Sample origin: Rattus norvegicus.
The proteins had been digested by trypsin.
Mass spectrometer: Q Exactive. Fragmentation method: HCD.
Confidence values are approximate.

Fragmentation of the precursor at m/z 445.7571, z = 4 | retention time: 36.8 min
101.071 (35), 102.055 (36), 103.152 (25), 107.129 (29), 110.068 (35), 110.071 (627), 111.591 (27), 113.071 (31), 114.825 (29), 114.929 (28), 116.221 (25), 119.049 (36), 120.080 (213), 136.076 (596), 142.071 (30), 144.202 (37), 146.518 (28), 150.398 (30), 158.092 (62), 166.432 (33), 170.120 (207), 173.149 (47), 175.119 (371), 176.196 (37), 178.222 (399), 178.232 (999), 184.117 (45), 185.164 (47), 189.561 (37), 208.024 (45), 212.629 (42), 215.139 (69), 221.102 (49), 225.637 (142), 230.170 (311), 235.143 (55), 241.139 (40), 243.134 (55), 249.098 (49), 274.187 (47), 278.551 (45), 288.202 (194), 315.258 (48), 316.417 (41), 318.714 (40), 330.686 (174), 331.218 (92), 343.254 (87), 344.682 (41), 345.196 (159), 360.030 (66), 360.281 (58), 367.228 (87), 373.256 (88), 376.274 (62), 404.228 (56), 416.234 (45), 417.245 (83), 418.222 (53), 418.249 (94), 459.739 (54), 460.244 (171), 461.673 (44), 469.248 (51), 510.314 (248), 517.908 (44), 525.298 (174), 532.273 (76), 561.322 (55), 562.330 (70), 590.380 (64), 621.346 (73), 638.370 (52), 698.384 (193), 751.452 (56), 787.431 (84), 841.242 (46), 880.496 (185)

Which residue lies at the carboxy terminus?
Arginine, R.

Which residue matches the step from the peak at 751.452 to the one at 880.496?
Subtraction gives 129.044, which matches the residue mass of glutamate (E) (129.043).

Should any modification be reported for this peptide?
Yes; a TMT 6/10/11-plex tag on the N-terminus.

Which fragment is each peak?
175.119 -> y1+; 274.187 -> y2+; 373.256 -> y3+; 510.314 -> y4+; 638.370 -> y5+; 751.452 -> y6+; 880.496 -> y7+; 367.228 -> b1+; 184.117 -> b1++; 525.298 -> b3+; 344.682 -> b4++; 787.431 -> b5+; 158.092 -> y1-NH3+; 621.346 -> y5-NH3+; 698.384 -> y12-H2O++; 225.637 -> b2-H2O++; 101.071 -> Imm-Q; 102.055 -> Imm-E; 110.071 -> Imm-H; 136.076 -> Imm-Y; 230.170 -> intact tag

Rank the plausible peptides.
[+229.1629]-HTGYVIELQHVVR
Reliability: 99%

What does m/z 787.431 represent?
That's b5+ at m/z 787.431, in other words the first 5 residues (HTGYV), charge 1+.

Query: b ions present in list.
b1, b3, b4 and b5.

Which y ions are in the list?
y1, y2, y3, y4, y5, y6 and y7.

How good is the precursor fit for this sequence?
By calculation the m/z is 445.7571, which means an error of -0.1 ppm.